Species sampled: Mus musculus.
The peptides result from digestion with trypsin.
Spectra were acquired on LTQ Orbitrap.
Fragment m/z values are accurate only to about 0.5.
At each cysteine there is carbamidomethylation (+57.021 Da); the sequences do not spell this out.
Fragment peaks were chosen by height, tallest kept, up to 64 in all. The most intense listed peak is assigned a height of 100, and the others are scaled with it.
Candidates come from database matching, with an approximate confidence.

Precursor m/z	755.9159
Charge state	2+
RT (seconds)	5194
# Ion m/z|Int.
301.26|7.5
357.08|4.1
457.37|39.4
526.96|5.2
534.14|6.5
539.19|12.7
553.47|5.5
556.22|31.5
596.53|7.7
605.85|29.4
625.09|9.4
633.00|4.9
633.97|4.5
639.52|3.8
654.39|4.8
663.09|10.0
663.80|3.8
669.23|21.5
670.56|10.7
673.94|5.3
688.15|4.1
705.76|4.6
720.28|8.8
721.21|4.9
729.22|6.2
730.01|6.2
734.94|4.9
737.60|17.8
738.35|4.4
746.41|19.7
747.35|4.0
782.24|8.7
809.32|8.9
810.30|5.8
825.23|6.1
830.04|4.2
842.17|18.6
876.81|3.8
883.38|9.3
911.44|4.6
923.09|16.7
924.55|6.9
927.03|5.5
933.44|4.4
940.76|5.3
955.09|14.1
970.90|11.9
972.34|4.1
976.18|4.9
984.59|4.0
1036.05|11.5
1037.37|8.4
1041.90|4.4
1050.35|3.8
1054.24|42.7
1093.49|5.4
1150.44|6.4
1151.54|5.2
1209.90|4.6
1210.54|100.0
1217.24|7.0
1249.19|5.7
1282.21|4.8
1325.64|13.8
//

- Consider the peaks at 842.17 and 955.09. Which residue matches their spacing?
  Difference 112.92, in line with leucine or isoleucine (L/I) (residue mass 113.08).

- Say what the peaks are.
  457.37 = y3 +YLR(+6.02) | 556.22 = y4 +V | 669.23 = y5 +L | 782.24 = y6 +L | 883.38 = y7 +T | 984.59 = y8 +T | 1210.54 = y10 +PE | 605.85 = y10^2+ | 1325.64 = y11 +D | 663.09 = y11^2+ | 526.96 = b5 | 729.22 = b7 +TT | 842.17 = b8 +L | 955.09 = b9 +L | 1054.24 = b10 +V | 1217.24 = b11 +Y | 539.19 = y4-NH3 | 825.23 = b8-NH3 | 1037.37 = b10-NH3

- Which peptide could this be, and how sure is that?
  NADPETTLLVYLR(+6.02) - confident, 99%

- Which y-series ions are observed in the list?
  y3, y4, y5, y6, y7, y8, y10 and y11.

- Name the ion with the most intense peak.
  Assignment for m/z 1210.54: y10, i.e. the last 10 residues (PETTLLVYLR), charge 1+.

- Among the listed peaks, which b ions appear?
  b5, b7, b8, b9, b10 and b11.